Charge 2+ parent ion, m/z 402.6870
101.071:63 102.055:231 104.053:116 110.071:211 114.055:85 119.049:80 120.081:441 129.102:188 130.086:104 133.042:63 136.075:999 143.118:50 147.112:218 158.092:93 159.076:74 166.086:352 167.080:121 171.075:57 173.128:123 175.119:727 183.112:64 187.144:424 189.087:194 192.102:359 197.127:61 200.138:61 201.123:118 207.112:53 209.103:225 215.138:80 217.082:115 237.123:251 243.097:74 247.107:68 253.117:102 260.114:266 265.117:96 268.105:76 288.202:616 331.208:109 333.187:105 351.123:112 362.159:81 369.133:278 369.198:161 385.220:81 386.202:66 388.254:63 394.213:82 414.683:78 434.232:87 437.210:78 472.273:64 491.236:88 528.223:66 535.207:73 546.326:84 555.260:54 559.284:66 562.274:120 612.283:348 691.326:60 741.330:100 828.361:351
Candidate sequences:
1. (+42.01)-AEAC(+57.02)GVR: highly likely
Formula: C31H53N11O12S
Theoretical neutral mass: 803.3596 Da
Precursor error: -0.2 ppm
Residues the ladder does not order: G5-V6
Fragment ions: 175.119 is y1; 102.055 is E immonium; 562.274 is y5; 331.208 is y3; 158.092 is y1-NH3; 491.236 is y4; 114.055 is b1; 243.097 is b2; 133.042 is C(cam) immonium; 691.326 is y6

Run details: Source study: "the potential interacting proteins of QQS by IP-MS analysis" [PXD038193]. Source species: Arabidopsis thaliana. Sample details: material: anthers; time: flower stage 12-15; genotype: QQS overexpression (35S:QQS-Flag); extract: anti-FLAG immunoprecipitation. Enzyme used for proteolysis: trypsin. Data were collected with HCD fragmentation on LTQ.